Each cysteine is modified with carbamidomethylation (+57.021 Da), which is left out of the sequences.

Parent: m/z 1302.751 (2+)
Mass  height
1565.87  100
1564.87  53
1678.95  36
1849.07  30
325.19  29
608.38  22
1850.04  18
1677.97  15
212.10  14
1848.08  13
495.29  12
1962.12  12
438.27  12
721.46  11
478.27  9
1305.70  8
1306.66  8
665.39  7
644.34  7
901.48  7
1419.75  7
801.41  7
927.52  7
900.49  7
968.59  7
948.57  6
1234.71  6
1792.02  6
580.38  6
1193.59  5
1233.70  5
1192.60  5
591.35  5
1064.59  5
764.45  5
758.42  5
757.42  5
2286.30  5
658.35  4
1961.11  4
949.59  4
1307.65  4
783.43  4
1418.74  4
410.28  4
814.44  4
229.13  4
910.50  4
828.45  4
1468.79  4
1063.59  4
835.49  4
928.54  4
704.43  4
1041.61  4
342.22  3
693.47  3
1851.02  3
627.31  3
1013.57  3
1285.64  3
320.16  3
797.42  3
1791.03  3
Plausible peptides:
1. GYVPNLLGIIPYAGIDLAVYELLK (0.98)
Modifications: none
Chemical formula: C126H198N26O33
Monoisotopic mass: 2603.4615 Da
Intensity explained: 36%
Bond coverage: 12 of 23
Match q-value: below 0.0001
Taxon: Homo sapiens
Peaks accounted for:
m/z 665.39: y5
m/z 764.45: y6
m/z 835.49: y7
m/z 948.57: y8
m/z 1063.59: y9
m/z 1233.70: y11
m/z 1564.87: y14
m/z 1677.97: y15
m/z 1791.03: y16
m/z 1961.11: y18
m/z 320.16: b3
m/z 644.34: b6
m/z 757.42: b7
m/z 814.44: b8
m/z 927.52: b9
m/z 627.31: b6-NH3
m/z 797.42: b8-NH3
m/z 910.50: b9-NH3
m/z 325.19: internal PNL
m/z 438.27: internal PNLL
m/z 608.38: internal PNLLGI
m/z 1064.59: y9 13C
m/z 1234.71: y11 13C
m/z 1792.02: y16 13C

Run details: Sample species: Homo sapiens. The study examines how H3.3K27M oncohistones drive CREB5/ID1 expression to sustain stem-like states in diffuse intrinsic pontine glioma cells, and how CREB5 cooperates with BRG1. Flag-tag immunoprecipitation coupled with mass spectrometry was used to identify interaction partners of a Flag-tagged bait, compared with an empty-vector control. Sample details: material: anti-Flag immunoprecipitate from whole-cell lysate; extract: Flag affinity pull-down, SDS-PAGE gel bands. Proteolytic enzyme: trypsin. MS2 spectra: HCD, acquired on Q Exactive HF.